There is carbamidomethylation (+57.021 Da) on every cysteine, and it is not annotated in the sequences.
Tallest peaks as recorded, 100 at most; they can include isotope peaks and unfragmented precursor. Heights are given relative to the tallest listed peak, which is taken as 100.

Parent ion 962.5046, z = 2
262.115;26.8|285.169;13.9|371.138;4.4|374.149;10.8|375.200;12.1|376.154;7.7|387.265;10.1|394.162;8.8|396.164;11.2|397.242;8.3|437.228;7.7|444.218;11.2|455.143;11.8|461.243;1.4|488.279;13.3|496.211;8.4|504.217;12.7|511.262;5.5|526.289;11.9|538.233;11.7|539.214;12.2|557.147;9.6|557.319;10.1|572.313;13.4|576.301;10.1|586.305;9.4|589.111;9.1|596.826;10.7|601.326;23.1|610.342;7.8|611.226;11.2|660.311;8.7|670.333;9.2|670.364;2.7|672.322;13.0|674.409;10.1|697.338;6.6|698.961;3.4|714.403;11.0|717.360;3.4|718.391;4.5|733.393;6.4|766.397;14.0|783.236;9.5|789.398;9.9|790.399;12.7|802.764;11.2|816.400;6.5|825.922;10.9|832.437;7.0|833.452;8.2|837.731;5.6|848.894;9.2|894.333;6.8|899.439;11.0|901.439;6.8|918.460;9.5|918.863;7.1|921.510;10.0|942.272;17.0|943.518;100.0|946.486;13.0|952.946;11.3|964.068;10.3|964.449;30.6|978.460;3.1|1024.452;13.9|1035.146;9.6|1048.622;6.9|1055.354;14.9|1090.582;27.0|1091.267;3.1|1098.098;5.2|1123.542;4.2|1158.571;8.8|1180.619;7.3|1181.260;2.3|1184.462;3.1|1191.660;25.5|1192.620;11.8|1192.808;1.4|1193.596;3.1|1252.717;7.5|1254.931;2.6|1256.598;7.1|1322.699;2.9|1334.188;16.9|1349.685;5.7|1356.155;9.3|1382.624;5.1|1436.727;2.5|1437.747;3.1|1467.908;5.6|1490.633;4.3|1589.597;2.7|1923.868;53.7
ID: FNIINMTFPTESQIIR [0.90]
PTMs: none; Explained intensity: 25%; Backbone bonds with an ion: 7 of 15; Protein: Dynein axonemal heavy chain 2 (Dnah2, P0C6F1); Location: 2578-2593; Organism: Mus musculus; Neutral mass: 1922.995 Da; Order not fixed by the main ion series: F1-N2, P9-R16
Interpreted peaks:
- 262.115: b2
- 375.200: b3
- 488.279: b4
- 766.397: y13-H2O++
- 816.400: b7-H2O
- 943.518: y8
- 964.449: b8-NH3
- 1090.582: y9
- 1191.660: y10
- 1322.699: y11
- 1436.727: y12

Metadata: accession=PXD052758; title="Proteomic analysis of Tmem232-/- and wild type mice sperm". Organism of origin: Mus musculus. enzyme=trypsin. Analysis was carried out on timsTOF Pro. Multiply charged fragments may be listed at their singly charged m/z, since the data were charge-deconvoluted.